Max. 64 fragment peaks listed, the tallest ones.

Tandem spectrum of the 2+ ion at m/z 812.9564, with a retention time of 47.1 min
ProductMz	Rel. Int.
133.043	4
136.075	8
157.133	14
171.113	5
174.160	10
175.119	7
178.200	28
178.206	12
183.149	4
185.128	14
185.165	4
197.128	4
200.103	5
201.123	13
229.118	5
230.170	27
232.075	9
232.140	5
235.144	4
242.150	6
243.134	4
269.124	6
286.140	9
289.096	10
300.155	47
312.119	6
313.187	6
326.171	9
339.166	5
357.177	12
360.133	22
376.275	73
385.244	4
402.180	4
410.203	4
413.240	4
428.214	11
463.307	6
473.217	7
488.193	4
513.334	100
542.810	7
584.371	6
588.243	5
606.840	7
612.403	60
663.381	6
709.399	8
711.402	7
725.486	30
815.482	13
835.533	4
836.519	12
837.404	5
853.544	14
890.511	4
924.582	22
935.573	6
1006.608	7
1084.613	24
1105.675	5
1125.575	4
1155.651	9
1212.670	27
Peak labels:
376.275 → y1
513.334 → y2
612.403 → y3
725.486 → y4
853.544 → y5
924.582 → y6
1084.613 → y7
542.810 → y7²⁺
1155.651 → y8
1212.670 → y9
606.840 → y9²⁺
663.381 → y10²⁺
185.128 → b2
300.155 → b3
413.240 → b4
836.519 → y5-NH3
157.133 → a2
385.244 → a4
171.113 → int(IG)
200.103 → int(AQ)
201.123 → int(DI-CO)
229.118 → int(DI)
232.075 → int(AC[+57.0215])
242.150 → int(QI)
286.140 → int(DIG)
289.096 → int(GAC[+57.0215])
313.187 → int(AQI)
357.177 → int(ADIG)
360.133 → int(C[+57.0215]AQ)
402.180 → int(IGAC[+57.0215])
473.217 → int(C[+57.0215]AQI)
133.043 → immonium C(cam)
230.170 → cleaved tag
Candidate: LADIGAC[+57.0215]AQIVHK[+229.1629] - 0.99
Modified residues: carbamidomethylation on C7 and a TMT 6/10/11-plex tag on K13
Formula: C68[13C]4H122N19[15N]O20S
Calculated monoisotopic mass: 1623.8970 Da
Mass error: +0.8 ppm
Intensity explained: 74%
Bond coverage: 11 of 12
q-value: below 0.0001
Precursor neutral mass: 1623.898 Da

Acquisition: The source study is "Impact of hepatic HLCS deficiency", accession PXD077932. Source organism: Mus musculus. The sample was digested using trypsin. The fragmentation method was HCD, and the measurements were made on Orbitrap Fusion Lumos.